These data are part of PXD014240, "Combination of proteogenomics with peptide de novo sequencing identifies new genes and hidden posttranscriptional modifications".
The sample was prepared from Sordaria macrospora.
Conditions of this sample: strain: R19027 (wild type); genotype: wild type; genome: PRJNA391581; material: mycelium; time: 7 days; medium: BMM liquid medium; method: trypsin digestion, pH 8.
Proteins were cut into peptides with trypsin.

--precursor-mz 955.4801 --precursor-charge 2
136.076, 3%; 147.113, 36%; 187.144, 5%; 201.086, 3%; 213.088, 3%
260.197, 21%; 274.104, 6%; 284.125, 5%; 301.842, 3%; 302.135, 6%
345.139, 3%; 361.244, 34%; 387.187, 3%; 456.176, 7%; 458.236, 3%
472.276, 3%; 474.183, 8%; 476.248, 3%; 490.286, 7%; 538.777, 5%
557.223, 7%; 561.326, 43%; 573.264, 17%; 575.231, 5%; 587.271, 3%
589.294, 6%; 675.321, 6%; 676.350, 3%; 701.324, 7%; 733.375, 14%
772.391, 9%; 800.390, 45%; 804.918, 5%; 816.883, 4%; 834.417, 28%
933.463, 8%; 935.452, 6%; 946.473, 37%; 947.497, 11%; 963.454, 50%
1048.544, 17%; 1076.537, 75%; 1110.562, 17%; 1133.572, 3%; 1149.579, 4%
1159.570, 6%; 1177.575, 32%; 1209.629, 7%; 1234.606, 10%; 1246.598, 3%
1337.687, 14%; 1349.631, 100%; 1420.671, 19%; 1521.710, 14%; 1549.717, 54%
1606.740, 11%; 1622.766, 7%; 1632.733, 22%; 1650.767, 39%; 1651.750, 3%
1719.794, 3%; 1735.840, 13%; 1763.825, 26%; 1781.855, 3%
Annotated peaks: 136.08 -> immonium Y, 147.11 -> y1, 201.09 -> int. AE, 260.20 -> y2, 274.10 -> int. TGD, 284.13 -> b3-18, 302.14 -> b3, 345.14 -> int. TGDA, 361.24 -> y3, 387.19 -> int. ITGD, 458.24 -> b4, 472.28 -> y4-18, 490.29 -> y4, 538.78 -> b10^2, 561.33 -> y5, 573.26 -> b5, 589.29 -> b11^2, 675.32 -> b13^2, 676.35 -> y6, 701.32 -> b7, 733.38 -> y7, 772.39 -> a8, 800.39 -> b8, 804.92 -> y15^2, 816.88 -> b16-18^2, 834.42 -> y8, 935.45 -> a9, 946.47 -> precursor-18^2, 947.50 -> y9, 963.45 -> b9, 1048.54 -> a10, 1076.54 -> b10, 1110.56 -> y10, 1159.57 -> b11-18, 1177.58 -> b11, 1209.63 -> y11, 1234.61 -> b12, 1337.69 -> y13, 1349.63 -> b13, 1420.67 -> b14, 1521.71 -> a15, 1549.72 -> b15, 1622.77 -> a16, 1632.73 -> b16-18, 1650.77 -> b16, 1735.84 -> a17, 1763.83 -> b17
Top candidate: ATERDGAVYITGDAETIK
ID confidence: 0.99
Alternatives: -
Modified residues: none
Formula: C81H132N22O31
Precursor mass error: +1.4 ppm
Explained intensity: 92%
Backbone bonds with an ion: 14 of 17
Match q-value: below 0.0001
From protein: Rieske domain-containing protein (SMACR_09295, A0A8S9A1D5)
Location: 150-167
Taxon: Sordaria macrospora
Neutral mass: 1908.946 Da
Stretches of unproven order: A1-E3, G6-A7